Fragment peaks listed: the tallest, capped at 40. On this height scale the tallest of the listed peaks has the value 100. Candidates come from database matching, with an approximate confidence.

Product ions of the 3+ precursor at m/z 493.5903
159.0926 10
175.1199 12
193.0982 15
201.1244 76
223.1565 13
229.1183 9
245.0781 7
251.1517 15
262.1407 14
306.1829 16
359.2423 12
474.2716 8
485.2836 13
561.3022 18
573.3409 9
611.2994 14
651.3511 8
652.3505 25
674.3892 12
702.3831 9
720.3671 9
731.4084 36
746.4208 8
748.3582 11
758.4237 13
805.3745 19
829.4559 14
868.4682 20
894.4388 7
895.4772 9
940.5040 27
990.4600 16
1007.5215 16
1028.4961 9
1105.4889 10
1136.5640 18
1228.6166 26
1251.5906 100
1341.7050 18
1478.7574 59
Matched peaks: 175.1199 -> y1 +R; 359.2423 -> y3 +LA; 474.2716 -> y4 +D; 561.3022 -> y5 +S; 674.3892 -> y6 +L; 731.4084 -> y7 +G; 868.4682 -> y8 +H; 1028.4961 -> y9 +C[Carbamidomethyl]; 1228.6166 -> y11 +SL; 1341.7050 -> y12 +L; 251.1517 -> b2 +HL; 611.2994 -> b5 +SLC[Carbamidomethyl]; 748.3582 -> b6 +H; 805.3745 -> b7 +G; 223.1565 -> a2; 720.3671 -> a6; 1478.7574 -> parent
Best hit: HLSLC[Carbamidomethyl]HGLSDLAR
Assignment confidence: almost certain, 99%
Other candidates: none in contention
PTMs: carbamidomethylation on C5
Mass error: +2.1 ppm
Protein match: Cleavage and polyadenylation specificity factor subunit 2 (CPSF2, Q9P2I0)
Residues: 307-319
Taxon: Homo sapiens
Order taken from the database: S3-L4, L11-A12

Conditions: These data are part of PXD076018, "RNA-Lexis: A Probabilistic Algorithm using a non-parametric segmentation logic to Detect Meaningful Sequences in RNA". The sample was sourced from Homo sapiens. The protease used was trypsin. Measured on Orbitrap Exploris 480. The software merged each recognised isotope cluster into one peak at charge 1.